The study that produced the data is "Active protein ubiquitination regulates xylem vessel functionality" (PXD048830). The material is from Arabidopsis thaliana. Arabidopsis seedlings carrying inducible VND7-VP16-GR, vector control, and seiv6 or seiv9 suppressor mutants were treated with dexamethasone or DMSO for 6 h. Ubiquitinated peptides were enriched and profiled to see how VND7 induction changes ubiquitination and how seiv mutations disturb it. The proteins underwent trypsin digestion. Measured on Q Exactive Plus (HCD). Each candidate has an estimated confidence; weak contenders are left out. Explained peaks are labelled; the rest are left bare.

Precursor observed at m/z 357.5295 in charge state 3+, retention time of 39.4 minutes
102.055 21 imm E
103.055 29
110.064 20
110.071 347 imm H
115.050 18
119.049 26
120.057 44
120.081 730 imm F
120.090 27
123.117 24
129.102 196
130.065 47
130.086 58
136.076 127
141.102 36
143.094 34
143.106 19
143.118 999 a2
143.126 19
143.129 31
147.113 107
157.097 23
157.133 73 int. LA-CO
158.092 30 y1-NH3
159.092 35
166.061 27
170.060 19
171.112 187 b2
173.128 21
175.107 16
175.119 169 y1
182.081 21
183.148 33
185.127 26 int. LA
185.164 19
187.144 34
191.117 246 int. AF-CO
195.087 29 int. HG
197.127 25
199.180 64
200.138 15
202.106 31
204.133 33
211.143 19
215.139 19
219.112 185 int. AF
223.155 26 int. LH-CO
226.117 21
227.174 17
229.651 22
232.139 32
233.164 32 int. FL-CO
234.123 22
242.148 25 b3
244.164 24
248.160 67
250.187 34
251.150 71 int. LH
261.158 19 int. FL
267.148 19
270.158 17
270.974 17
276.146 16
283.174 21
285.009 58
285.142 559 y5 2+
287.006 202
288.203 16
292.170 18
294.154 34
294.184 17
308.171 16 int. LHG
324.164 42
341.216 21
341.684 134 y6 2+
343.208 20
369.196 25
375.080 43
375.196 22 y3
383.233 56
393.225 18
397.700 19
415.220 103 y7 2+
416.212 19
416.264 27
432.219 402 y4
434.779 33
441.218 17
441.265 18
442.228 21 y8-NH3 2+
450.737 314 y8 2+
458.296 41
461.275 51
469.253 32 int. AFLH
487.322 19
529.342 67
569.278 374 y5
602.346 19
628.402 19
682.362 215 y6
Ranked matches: {"GLAFLHGAER": "confident, 99%"}
PTMs: none
Error: -0.2 ppm
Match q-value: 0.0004
Residues whose order the peaks leave open: G1-L2, A8-E9